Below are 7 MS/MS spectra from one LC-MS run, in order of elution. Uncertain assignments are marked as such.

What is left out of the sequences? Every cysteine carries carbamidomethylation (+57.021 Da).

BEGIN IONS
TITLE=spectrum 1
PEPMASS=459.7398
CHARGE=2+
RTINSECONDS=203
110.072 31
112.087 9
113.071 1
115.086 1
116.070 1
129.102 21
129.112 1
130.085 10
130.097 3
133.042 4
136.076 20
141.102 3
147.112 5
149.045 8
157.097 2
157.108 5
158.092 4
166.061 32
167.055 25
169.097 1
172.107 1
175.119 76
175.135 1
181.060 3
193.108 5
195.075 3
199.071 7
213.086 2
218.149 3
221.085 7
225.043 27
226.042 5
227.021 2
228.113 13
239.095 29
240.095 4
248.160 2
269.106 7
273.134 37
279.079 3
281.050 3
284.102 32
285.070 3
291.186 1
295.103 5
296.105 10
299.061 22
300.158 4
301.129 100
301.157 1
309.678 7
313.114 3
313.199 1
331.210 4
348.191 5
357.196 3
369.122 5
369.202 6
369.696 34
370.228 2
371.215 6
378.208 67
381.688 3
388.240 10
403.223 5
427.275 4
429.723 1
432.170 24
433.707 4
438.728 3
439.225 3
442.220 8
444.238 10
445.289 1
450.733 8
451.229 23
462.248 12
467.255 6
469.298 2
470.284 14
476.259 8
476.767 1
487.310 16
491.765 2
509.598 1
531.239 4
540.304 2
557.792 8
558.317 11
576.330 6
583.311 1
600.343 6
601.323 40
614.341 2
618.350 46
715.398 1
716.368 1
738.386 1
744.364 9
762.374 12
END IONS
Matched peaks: 175.119 [y1 +R]; 388.240 [y3 +GR]; 487.310 [y4 +V]; 618.350 [y5 +M]; 309.678 [y5 2+]; 378.208 [y6 2+ +H]; 301.129 [b2 +YH]; 432.170 [b3 +M]; 531.239 [b4 +V]; 744.364 [b6 +GR]; 157.108 [y1-H2O]; 158.092 [y1-NH3]; 370.228 [y3-H2O]; 371.215 [y3-NH3]; 469.298 [y4-H2O]; 470.284 [y4-NH3]; 601.323 [y5-NH3]; 738.386 [y6-NH3]; 369.696 [y6-NH3 2+]; 273.134 [a2]; 716.368 [a6]; 450.733 [precursor-H2O 2+]; 451.229 [precursor-NH3 2+]; 129.102 [internal VG-CO]; 157.097 [internal VG]; 269.106 [internal HM]; 313.199 [internal VGR]; 444.238 [internal MVGR]; 110.072 [H immonium]; 112.087 [R-NH3 immonium]; 129.112 [R immonium]; 136.076 [Y immonium]
First choice: YHMVGRR
Confidence in the match: 0.99
Other contenders: -
Modified residues: none
Molecular formula: C39H63N15O9S
Precursor error: -0.4 ppm
Taxon: Homo sapiens

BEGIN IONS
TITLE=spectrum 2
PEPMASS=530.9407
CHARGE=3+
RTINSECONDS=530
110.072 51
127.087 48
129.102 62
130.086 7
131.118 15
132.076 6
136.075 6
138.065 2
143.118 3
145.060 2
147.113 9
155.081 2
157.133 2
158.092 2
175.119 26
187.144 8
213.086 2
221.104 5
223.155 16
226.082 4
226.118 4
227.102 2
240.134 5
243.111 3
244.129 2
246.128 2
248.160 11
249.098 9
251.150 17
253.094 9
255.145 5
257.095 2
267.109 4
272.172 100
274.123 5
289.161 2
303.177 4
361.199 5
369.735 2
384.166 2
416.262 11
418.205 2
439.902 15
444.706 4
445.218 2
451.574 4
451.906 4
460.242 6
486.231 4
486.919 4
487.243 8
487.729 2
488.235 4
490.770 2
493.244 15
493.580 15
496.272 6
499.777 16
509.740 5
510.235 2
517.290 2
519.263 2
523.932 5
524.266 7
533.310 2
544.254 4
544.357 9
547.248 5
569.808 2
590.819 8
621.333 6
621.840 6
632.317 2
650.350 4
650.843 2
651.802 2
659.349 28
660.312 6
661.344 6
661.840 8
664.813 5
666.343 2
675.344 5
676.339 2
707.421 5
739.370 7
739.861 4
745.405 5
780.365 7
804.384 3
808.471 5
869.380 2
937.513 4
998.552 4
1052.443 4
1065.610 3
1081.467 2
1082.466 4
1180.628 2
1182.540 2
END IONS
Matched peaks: 175.119 [y1 +R]; 303.177 [y2 +Q]; 416.262 [y3 +L]; 544.357 [y4 +K]; 707.421 [y5 +Y]; 808.471 [y6 +T]; 937.513 [y7 +E]; 1065.610 [y8 +K]; 533.310 [y8 2+]; 1180.628 [y9 +D]; 590.819 [y9 2+]; 659.349 [y10 2+ +H]; 439.902 [y10 3+]; 739.370 [y11 2+ +C]; 493.244 [y11 3+]; 274.123 [b2 +LC]; 158.092 [y1-NH3]; 650.350 [y10-H2O 2+]; 650.843 [y10-NH3 2+]; 246.128 [a2]; 510.235 [internal HDKE]; 110.072 [H immonium]; 136.075 [Y immonium]; 493.580 [y11 3+ 13C]
First choice: LCHDKETYKLQR
Confidence in the match: 0.99
Other contenders: -
Modified residues: only the fixed ones
Molecular formula: C68H111N21O21S
Precursor error: +1.2 ppm
Taxon: Homo sapiens

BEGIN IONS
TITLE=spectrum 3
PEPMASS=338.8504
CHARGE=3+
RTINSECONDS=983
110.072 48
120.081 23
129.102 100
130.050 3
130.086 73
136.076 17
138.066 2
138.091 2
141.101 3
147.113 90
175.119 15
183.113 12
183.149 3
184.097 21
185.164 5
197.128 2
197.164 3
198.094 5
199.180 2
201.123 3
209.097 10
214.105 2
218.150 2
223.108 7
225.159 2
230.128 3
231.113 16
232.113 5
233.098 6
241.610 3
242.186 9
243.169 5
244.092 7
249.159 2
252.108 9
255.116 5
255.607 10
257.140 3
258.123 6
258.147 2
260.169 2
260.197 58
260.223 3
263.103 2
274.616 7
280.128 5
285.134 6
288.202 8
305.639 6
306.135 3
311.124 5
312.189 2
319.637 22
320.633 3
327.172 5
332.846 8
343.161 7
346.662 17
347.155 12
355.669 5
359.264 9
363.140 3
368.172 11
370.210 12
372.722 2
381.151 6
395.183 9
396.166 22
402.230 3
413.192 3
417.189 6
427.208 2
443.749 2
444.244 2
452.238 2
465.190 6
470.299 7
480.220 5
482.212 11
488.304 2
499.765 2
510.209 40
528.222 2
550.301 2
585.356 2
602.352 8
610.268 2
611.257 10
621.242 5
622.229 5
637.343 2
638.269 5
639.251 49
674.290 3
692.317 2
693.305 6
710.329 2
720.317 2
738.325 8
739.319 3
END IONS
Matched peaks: 147.113 [y1 +K]; 260.197 [y2 +L]; 359.264 [y3 +V]; 488.304 [y4 +E]; 602.352 [y5 +N]; 370.210 [y6 2+ +H]; 443.749 [y7 2+ +F]; 413.192 [b3 +QFH]; 129.102 [y1-H2O]; 130.086 [y1-NH3]; 242.186 [y2-H2O]; 243.169 [y2-NH3]; 470.299 [y4-H2O]; 258.123 [b2-H2O]; 395.183 [b3-H2O]; 396.166 [b3-NH3]; 198.094 [b3-H2O 2+]; 510.209 [b4-NH3]; 255.116 [b4-H2O 2+]; 255.607 [b4-NH3 2+]; 638.269 [b5-H2O]; 639.251 [b5-NH3]; 319.637 [b5-H2O 2+]; 738.325 [b6-NH3]; 332.846 [precursor-H2O 3+]; 244.092 [internal NE]; 252.108 [internal HN]; 257.140 [internal FH-CO]; 285.134 [internal FH]; 343.161 [internal NEV]; 363.140 [internal HNE-H2O]; 381.151 [internal HNE]; 480.220 [internal HNEV]; 528.222 [internal FHNE]; 110.072 [H immonium]; 120.081 [F immonium]
First choice: QFHNEVLK
Confidence in the match: 0.99
Other contenders: -
Modified residues: none
Molecular formula: C46H71N13O13
Precursor error: -0.1 ppm
Taxon: Homo sapiens

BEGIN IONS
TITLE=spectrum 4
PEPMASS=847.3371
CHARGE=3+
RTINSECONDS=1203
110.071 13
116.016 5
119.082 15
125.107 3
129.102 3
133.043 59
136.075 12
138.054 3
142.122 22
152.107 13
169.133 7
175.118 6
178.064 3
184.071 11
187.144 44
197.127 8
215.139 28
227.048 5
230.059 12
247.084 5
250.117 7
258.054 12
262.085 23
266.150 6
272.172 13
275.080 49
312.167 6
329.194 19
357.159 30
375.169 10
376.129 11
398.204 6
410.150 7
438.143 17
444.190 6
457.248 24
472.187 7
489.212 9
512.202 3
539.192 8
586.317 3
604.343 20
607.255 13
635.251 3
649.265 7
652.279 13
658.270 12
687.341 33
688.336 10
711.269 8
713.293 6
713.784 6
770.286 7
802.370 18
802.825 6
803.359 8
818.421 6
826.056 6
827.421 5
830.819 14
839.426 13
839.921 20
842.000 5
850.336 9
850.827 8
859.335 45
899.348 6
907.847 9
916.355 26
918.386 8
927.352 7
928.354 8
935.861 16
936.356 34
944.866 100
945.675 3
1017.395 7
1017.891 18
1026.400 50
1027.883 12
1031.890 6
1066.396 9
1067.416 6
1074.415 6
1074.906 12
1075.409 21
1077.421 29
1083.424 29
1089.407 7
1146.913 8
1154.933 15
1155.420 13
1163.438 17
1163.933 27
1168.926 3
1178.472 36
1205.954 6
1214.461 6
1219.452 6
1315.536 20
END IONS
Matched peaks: 175.118 [y1 +R]; 272.172 [y2 +P]; 329.194 [y3 +G]; 457.248 [y4 +Q]; 687.341 [y6 +TE]; 802.370 [y7 +D]; 1077.421 [y9 +CD]; 1178.472 [y10 +T]; 1315.536 [y11 +H]; 658.270 [y11 2+]; 830.819 [y14 2+ +GCQ]; 859.335 [y15 2+ +G]; 916.355 [y16 2+ +N]; 944.866 [y17 2+ +G]; 1026.400 [y18 2+ +Y]; 1083.424 [y19 2+ +N]; 1163.438 [y20 2+ +C]; 215.139 [b2 +LT]; 375.169 [b3 +C]; 489.212 [b4 +N]; 652.279 [b5 +Y]; 312.167 [y3-NH3]; 649.265 [y11-H2O 2+]; 713.293 [y12-H2O 2+]; 713.784 [y12-NH3 2+]; 850.336 [y15-H2O 2+]; 850.827 [y15-NH3 2+]; 907.847 [y16-NH3 2+]; 935.861 [y17-H2O 2+]; 936.356 [y17-NH3 2+]; 1017.395 [y18-H2O 2+]; 1017.891 [y18-NH3 2+]; 1074.415 [y19-H2O 2+]; 1074.906 [y19-NH3 2+]; 1154.933 [y20-NH3 2+]; 197.127 [b2-H2O]; 357.159 [b3-H2O]; 472.187 [b4-NH3]; 635.251 [b5-NH3]; 187.144 [a2]; 247.084 [internal CN-CO]; 262.085 [internal TC]; 275.080 [internal CN]; 376.129 [internal TCN]; 438.143 [internal CNY]; 539.192 [internal TCNY]; 110.071 [H immonium]; 133.043 [C(cam) immonium]; 136.075 [Y immonium]; 1075.409 [y19-NH3 2+ 13C]; 1163.933 [y20 2+ 13C]
First choice: LTCNYGNGGCQHTCDDTEQGPR
Confidence in the match: 0.99
Other contenders: -
Modified residues: only the fixed ones
Molecular formula: C98H150N34O40S3
Precursor error: -0.6 ppm
Taxon: Homo sapiens

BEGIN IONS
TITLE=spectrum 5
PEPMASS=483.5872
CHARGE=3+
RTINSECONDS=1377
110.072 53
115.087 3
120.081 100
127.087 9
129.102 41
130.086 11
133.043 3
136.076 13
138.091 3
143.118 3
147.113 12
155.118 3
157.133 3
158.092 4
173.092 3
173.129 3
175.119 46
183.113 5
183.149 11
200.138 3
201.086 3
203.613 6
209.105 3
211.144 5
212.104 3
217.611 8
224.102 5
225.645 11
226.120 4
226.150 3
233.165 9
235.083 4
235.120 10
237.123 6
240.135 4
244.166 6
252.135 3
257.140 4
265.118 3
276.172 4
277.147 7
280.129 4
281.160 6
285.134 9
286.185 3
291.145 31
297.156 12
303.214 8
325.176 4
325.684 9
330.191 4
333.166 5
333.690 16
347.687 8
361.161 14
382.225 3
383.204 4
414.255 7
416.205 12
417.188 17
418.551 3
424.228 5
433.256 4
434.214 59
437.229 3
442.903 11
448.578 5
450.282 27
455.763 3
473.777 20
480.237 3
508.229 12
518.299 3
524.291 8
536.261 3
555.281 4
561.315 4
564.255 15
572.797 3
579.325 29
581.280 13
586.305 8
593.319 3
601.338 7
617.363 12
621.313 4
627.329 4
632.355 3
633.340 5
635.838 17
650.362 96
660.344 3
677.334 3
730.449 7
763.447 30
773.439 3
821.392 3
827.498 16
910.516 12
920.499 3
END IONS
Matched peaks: 147.113 [y1 +K]; 303.214 [y2 +R]; 650.362 [y5 +EAF]; 325.684 [y5 2+]; 450.282 [b4]; 225.645 [b4 2+]; 129.102 [y1-H2O]; 130.086 [y1-NH3]; 286.185 [y2-NH3]; 632.355 [y5-H2O]; 633.340 [y5-NH3]; 433.256 [b4-NH3]; 110.072 [H immonium]; 120.081 [F immonium]
First choice: KLAHAMM(ox)EAFRK
Confidence in the match: 0.40
Other contenders: KLAHAM(ox)MEAFRK (0.35); KLAHAM(ox)MAEFRK (0.15)

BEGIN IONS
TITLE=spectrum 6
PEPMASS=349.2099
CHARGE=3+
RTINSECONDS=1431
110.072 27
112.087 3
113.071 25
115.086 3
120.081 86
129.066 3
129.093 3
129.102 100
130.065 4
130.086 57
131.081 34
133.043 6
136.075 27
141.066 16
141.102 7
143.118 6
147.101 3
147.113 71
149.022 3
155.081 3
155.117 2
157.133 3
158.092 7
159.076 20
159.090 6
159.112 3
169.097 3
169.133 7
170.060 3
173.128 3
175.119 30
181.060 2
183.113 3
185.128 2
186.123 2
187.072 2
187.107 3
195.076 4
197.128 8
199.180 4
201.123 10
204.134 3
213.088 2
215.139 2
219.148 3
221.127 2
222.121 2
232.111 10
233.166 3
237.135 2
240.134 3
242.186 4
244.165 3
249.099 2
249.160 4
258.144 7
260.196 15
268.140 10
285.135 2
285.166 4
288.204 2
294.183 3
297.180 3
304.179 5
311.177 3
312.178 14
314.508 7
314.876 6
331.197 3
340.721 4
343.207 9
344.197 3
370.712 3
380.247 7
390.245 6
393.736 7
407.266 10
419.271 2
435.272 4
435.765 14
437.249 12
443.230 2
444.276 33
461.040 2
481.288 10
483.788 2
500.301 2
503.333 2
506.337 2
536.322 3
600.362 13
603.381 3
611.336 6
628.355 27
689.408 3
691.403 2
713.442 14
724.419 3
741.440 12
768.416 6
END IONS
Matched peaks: 147.113 [y1 +K]; 260.196 [y2 +L]; 407.266 [y3 +F]; 204.134 [y3 2+]; 506.337 [y4 +V]; 603.381 [y5 +P]; 380.247 [y6 2+ +R]; 444.276 [y7 2+ +Q]; 159.076 [b2 +GT]; 443.230 [b4 +QR]; 222.121 [b4 2+]; 129.102 [y1-H2O]; 130.086 [y1-NH3]; 242.186 [y2-H2O]; 435.765 [y7-NH3 2+]; 141.066 [b2-H2O]; 311.177 [b6-H2O 2+]; 768.416 [b7-H2O]; 131.081 [a2]; 343.207 [precursor-H2O 3+]; 169.133 [internal PV-CO]; 197.128 [internal PV]; 285.166 [internal QR]; 344.197 [internal PVF]; 481.288 [internal QRPV]; 112.087 [R-NH3 immonium]; 120.081 [F immonium]
First choice: GTQRPVFLK
Confidence in the match: 0.99
Other contenders: -
Modified residues: none
Molecular formula: C48H80N14O12
Precursor error: -0.1 ppm
Taxon: Homo sapiens

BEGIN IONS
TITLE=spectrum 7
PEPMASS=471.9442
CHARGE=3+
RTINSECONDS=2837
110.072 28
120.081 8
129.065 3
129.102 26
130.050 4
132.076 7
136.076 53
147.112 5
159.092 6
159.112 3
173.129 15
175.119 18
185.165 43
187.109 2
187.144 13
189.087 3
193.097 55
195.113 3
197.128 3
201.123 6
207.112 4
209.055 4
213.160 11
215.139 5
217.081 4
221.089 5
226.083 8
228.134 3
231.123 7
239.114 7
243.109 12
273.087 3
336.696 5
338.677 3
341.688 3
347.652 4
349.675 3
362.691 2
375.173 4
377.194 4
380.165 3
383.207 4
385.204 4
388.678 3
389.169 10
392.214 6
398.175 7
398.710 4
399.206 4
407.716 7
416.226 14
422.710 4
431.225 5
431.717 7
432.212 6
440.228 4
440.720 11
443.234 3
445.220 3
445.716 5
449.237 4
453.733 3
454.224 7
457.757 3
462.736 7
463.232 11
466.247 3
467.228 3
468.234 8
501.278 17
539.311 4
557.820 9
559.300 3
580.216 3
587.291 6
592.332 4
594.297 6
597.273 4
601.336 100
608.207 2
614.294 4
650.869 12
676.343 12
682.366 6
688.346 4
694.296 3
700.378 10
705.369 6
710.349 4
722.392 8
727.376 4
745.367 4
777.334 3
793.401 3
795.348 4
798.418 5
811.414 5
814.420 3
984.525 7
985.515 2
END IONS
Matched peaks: 175.119 [y1 +R]; 457.757 [y8 2+]; 501.278 [y9 2+ +S]; 557.820 [y10 2+ +I]; 601.336 [y11 2+ +S]; 650.869 [y12 2+ +V]; 213.160 [b2 +LV]; 798.418 [y7-NH3]; 984.525 [y9-NH3]; 592.332 [y11-H2O 2+]; 185.165 [a2]
First choice: LVSISVGRENIAR
Confidence in the match: 0.99
Other contenders: -
Modified residues: none
Molecular formula: C60H108N20O19
Precursor error: +0.6 ppm
Taxon: Homo sapiens

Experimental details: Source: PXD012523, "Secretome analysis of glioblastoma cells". Sample origin: Homo sapiens. Sample details: strain: LN308 glioblastoma cell line; material: conditioned medium (secretome); medium: serum-free DMEM; extract: ethanol-precipitated proteins, tryptic digest. The digest was prepared with trypsin. Setup: Q Exactive, HCD.